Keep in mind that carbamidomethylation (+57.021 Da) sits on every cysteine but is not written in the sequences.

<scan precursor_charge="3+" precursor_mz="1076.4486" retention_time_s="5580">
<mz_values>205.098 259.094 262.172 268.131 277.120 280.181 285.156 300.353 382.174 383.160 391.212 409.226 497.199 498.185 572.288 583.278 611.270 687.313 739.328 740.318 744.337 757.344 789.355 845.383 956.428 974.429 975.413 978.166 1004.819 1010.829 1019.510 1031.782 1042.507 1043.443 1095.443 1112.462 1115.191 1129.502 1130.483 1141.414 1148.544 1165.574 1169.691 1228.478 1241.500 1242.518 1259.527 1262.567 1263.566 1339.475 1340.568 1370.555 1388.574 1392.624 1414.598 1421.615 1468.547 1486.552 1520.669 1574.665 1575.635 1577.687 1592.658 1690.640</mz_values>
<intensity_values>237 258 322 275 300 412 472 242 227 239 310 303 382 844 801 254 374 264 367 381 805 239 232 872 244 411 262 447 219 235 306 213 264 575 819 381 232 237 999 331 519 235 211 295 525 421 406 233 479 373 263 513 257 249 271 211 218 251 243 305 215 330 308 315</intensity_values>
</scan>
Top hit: QGVDDIEK[Label:2H(4)]FEDEGAGFEESS[Phospho]ETGDYEEK[Label:2H(4)], probability 85% or QGVDDIEK[Label:2H(4)]FEDEGAGFEES[Phospho]SETGDYEEK[Label:2H(4)], probability 15%
Localization is not certain.
PTMs: a SILAC label on K8, phosphorylation on S20 and a SILAC label on K28
Formula: C132H184[2H]8N31O61P
Calculated mass: 3226.3115 Da
Precursor mass error: +3.9 ppm
Bonds covered: 15 of 27
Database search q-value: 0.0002
Source protein: Microtubule-associated protein 1B (MAP1B, P46821)
Neutral mass: 3226.324 Da
Ion assignments, assuming the first: 205.098: int(GF); 259.094: int(EE); 262.172: y2-H2O; 268.131: b3-NH3; 277.120: int(FE); 280.181: y2; 285.156: b3; 382.174: b4-H2O; 383.160: b4-NH3; 391.212: y3-H2O; 409.226: y3; 497.199: b5-H2O; 498.185: b5-NH3; 572.288: y4; 583.278: b10++; 611.270: b6-NH3; 687.313: y5; 739.328: b7-H2O; 740.318: b7-NH3; 744.337: y6; 757.344: b7; 789.355: b15-NH3++; 845.383: y7; 956.428: y8-H2O; 974.429: y8; 1019.510: b9-NH3; 1043.443: y9-H3PO4; 1130.483: y10-H3PO4; 1141.414: y9; 1148.544: b10-NH3; 1165.574: b10; 1228.478: y10; 1242.518: b22++; 1259.527: y11-H3PO4; 1262.567: b11-H2O; 1263.566: b11-NH3; 1339.475: y11-H2O; 1388.574: y12-H3PO4; 1392.624: b12-NH3; 1414.598: y24++; 1468.547: y12-H2O; 1486.552: y12; 1520.669: b14-NH3; 1577.687: b15-NH3; 1592.658: y14-H3PO4; 1690.640: y14

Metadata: Sample organism: Homo sapiens. Conditions of this sample: strain: Jurkat (CD22BBz CAR clone) co-incubated with NALM6; material: cells; time: 15 min co-incubation; extract: phosphopeptides (TiO2 and Fe-NTA enrichment); fraction: high pH fraction 11. Proteins were digested with trypsin. Run on Q Exactive HF-X, fragmented with HCD.